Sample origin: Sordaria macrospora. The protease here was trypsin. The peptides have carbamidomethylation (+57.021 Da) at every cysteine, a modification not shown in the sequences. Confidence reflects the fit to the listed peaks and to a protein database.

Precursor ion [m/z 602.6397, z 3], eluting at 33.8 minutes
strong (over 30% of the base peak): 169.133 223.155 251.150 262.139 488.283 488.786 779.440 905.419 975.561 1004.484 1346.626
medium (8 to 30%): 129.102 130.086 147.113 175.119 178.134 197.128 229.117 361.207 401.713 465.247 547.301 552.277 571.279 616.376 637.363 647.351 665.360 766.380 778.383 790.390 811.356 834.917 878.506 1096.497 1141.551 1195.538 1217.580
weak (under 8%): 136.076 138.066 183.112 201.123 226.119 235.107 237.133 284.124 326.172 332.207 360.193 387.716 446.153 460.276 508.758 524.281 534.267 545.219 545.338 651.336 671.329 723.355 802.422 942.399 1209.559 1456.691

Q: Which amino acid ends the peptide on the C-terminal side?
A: Lysine [K].

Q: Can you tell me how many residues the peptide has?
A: The peptide is 16 residues long.

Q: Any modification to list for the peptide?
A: None.

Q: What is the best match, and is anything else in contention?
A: HIVDSLHVDSNEVVDK (secure)

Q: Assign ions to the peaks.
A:
- 223.16: a(2)
- 1346.63: b(12)
- 251.15: b(2)
- 262.14: y(2)
- 905.42: y(8)
- 1004.48: y(9)
- 665.36: b(6)
- 401.71: b(7)^2
- 647.35: b(6)-18
- 552.28: b(5)
- 147.11: y(1)
- 361.21: y(3)
- 129.10: y(1)-18
- 778.38: y(14)^2
- 571.28: y(10)^2
- 1141.55: y(10)
- 130.09: y(1)-17
- 790.39: y(7)
- 1217.58: b(11)
- 465.25: b(4)
- 637.36: a(6)
- 834.92: y(15)^2
- 460.28: y(4)
- 446.15: int(DSNE)
- 534.27: b(5)-18
- 201.12: int(SL)
- 332.21: b(3)-18
- 802.42: b(7)
- 1456.69: y(13)
- 671.33: y(12)^2
- 237.13: int(HV)
- 183.11: int(SL-18)
- 723.36: b(13)^2
- 508.76: b(9)^2
- 524.28: a(5)
Another precursor seems to contribute: LDPVYAELKR, 2+, precursor 602.34. Ions: y(1) 175.12, b(2) 229.12, b(3) 326.17, y(4) 545.34, y(5) 616.38, y(6) 779.44, y(7) 878.51, y(8) 975.56